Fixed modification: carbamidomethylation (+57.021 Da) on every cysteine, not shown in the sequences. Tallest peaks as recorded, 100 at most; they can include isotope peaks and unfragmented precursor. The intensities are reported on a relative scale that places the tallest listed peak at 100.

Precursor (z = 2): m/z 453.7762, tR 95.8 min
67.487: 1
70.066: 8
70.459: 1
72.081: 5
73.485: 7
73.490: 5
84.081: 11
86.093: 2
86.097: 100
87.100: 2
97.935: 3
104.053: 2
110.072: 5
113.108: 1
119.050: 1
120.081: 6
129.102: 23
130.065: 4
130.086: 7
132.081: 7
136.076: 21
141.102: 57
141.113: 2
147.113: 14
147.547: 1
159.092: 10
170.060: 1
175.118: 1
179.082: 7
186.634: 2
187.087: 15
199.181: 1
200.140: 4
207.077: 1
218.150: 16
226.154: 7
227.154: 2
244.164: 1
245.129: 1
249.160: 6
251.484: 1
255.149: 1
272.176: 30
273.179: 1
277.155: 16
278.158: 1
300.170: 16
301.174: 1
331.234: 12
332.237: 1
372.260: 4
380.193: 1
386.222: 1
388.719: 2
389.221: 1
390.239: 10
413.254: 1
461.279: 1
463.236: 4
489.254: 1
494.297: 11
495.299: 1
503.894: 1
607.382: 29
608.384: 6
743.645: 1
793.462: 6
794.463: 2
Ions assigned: y1 = 147.113 | y2 = 218.150 | y3 = 331.234 | y4 = 494.297 | y5 = 607.382 | y6 = 793.462 | b2 = 300.170 | b3 = 413.254 | y1-H2O = 129.102 | y1-NH3 = 130.086 | y2-H2O = 200.140 | y6-NH3++ = 388.719 | a2 = 272.176 | int. LY-CO = 249.160 | int. LY = 277.155 | int. LYL = 390.239 | int. LYLA = 461.279 | int. WLY = 463.236 | Imm-K-NH3 = 84.081 | Imm-L/I = 86.097 | Imm-Y = 136.076 | Imm-W = 159.092 | Imm-L/I iso1 = 87.100 | a2 iso1 = 273.179 | int. LY iso1 = 278.158 | b2 iso1 = 301.174 | y3 iso1 = 332.237 | y6-NH3++ iso1 = 389.221 | y4 iso1 = 495.299 | y5 iso1 = 608.384 | y6 iso1 = 794.463
First choice: LWLYLAK
Match confidence: 99%
Other candidates: none
Formula: C47H71N9O9
Theoretical neutral mass: 905.5375 Da
Precursor mass error: +0.4 ppm
Explained intensity: 69%
Cleavages seen: 6 of 6
Species: Nematostella vectensis
Measured neutral mass: 905.538 Da
Order taken from the database: none

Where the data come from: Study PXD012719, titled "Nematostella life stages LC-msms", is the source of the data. The sample comes from Nematostella vectensis. Protease: trypsin. Setup: Q Exactive, HCD.